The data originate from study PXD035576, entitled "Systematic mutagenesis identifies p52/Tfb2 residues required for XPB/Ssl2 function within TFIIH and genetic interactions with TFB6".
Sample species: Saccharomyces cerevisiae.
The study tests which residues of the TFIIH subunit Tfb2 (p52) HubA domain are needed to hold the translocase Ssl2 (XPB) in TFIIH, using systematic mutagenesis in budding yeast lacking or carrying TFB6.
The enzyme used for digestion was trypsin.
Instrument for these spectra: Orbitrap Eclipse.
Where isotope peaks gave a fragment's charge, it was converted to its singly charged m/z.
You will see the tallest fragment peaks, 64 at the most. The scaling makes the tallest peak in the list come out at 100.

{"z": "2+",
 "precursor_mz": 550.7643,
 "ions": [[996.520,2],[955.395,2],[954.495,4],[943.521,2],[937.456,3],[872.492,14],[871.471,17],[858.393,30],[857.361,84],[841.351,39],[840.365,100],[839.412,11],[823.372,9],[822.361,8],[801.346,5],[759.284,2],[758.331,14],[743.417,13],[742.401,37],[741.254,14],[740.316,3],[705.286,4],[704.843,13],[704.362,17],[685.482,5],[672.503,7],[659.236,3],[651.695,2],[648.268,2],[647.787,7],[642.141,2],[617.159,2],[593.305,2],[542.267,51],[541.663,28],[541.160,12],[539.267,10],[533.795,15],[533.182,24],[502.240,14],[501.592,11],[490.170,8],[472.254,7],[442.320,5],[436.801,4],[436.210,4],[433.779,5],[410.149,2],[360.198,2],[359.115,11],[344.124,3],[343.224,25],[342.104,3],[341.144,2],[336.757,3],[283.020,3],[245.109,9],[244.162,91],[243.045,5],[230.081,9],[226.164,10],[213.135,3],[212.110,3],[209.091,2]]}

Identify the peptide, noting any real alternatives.
#1 DNEGNEVVPK	confident

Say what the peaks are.
244.162: y2; 343.224: y3; 442.320: y4; 742.401: y7; 871.471: y8; 230.081: b2; 359.115: b3; 659.236: b6; 857.361: b8; 342.104: b3-17; 741.254: b7-17; 840.365: b8-17; 542.267: precursor-17^2+; 743.417: y7 isotope

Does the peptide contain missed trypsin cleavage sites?
No missed cleavages.

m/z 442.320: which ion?
The peak at m/z 442.320 comes from y4, that is, the last 4 residues (VVPK), charge 1+.